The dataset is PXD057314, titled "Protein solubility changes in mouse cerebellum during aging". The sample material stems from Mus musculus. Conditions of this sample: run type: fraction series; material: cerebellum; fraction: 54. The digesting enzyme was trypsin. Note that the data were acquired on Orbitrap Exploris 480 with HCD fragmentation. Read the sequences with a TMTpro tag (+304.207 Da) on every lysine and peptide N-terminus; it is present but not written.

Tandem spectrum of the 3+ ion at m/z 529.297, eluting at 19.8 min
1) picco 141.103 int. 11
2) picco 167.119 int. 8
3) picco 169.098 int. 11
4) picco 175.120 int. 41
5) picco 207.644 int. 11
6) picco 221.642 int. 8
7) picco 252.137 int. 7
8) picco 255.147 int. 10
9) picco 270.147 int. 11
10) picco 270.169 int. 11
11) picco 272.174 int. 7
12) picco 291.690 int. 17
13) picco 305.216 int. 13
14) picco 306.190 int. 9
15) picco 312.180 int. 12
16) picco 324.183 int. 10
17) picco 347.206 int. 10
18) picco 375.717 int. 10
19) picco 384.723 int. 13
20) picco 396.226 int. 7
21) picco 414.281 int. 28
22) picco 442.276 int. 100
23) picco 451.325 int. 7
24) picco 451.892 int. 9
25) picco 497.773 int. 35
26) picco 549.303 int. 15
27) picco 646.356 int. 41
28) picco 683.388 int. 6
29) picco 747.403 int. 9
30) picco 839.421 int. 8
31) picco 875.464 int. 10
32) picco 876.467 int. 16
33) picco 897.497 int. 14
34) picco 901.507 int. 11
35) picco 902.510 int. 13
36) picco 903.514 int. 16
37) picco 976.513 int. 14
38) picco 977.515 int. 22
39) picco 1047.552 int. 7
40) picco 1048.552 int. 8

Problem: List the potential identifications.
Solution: HPATGATPSSSLR
Posterior probability: 0.99

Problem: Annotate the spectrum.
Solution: PA-CO internal 141.103; PA internal 169.098; y1 175.120; b1 2+ 221.642; PAT-H2O internal 252.137; PAT internal 270.147; b2 2+ 270.169; intact tag 305.216; b4-H2O 2+ 347.206; b5-H2O 2+ 375.717; b5 2+ 384.723; a1 414.281; b1 442.276; y5 549.303; y6 646.356; y7 747.403; y9 875.464; y10 976.513; y11 1047.552; y11 13C 1048.552